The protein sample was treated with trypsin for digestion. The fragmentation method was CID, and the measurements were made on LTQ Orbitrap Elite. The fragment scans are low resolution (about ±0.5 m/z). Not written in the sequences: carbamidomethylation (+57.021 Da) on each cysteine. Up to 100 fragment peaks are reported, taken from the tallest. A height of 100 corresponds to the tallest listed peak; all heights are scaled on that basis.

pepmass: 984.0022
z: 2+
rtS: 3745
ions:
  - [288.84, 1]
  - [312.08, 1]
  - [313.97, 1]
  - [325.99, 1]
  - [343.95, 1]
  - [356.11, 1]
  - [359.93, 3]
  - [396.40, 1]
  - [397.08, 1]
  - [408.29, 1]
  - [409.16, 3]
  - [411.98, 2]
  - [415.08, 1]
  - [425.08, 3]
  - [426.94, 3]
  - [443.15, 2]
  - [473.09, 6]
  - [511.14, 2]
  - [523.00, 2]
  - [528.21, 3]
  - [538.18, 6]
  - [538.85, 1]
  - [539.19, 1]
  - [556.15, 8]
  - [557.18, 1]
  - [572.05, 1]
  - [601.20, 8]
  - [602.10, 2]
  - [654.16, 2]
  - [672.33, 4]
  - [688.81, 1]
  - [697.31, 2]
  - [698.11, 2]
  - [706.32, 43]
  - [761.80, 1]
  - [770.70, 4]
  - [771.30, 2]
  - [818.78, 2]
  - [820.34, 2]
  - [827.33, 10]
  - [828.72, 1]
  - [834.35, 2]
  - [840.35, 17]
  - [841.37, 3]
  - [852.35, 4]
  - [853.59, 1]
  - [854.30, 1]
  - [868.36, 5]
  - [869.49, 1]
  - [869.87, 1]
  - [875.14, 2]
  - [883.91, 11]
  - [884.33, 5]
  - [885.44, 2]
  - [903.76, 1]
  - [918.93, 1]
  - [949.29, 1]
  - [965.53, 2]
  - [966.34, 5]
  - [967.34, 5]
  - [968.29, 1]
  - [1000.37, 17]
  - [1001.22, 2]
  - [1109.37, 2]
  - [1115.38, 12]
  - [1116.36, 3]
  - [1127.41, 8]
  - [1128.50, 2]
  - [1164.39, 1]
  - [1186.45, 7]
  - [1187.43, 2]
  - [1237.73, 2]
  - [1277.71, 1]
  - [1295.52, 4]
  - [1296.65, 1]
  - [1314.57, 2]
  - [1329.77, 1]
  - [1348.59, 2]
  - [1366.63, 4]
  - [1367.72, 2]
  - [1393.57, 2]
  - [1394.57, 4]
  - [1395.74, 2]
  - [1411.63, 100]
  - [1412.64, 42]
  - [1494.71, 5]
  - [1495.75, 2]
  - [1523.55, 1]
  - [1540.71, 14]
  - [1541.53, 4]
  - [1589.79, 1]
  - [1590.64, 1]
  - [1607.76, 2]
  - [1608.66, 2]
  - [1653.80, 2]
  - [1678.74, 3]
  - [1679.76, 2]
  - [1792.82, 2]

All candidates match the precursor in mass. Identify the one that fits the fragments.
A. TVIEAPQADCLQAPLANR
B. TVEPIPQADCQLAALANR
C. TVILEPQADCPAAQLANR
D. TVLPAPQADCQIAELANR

Option C: TVILEPQADCPAAQLANR. How many b and y ions does each candidate match? 12 for A, 12 for B, 29 for C and 13 for D.

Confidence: 99%
Assigned peaks:
y3+ 359.93
b4-H2O+ 409.16
y4+ 473.09
a5+ 528.21
b5-H2O+ 538.18
b5+ 556.15
b5+ 13C 557.18
y5+ 601.20
y5+ 13C 602.10
y6+ 672.33
y13++ 706.32
y14++ 770.70
y15++ 827.33
y8+ 840.35
y8+ 13C 841.37
b8+ 852.35
y16++ 883.91
b9+ 967.34
b9+ 13C 968.29
y9+ 1000.37
y9+ 13C 1001.22
b10-H2O+ 1109.37
y10+ 1115.38
y10+ 13C 1116.36
b10+ 1127.41
b10+ 13C 1128.50
y11+ 1186.45
y11+ 13C 1187.43
b12+ 1295.52
b12+ 13C 1296.65
b13+ 1366.63
b13+ 13C 1367.72
y13-NH3+ 1394.57
y13-NH3+ 13C 1395.74
y13+ 1411.63
y13+ 13C 1412.64
b14+ 1494.71
b14+ 13C 1495.75
y14+ 1540.71
y14+ 13C 1541.53
y15+ 1653.80
b16+ 1678.74
b16+ 13C 1679.76
b17+ 1792.82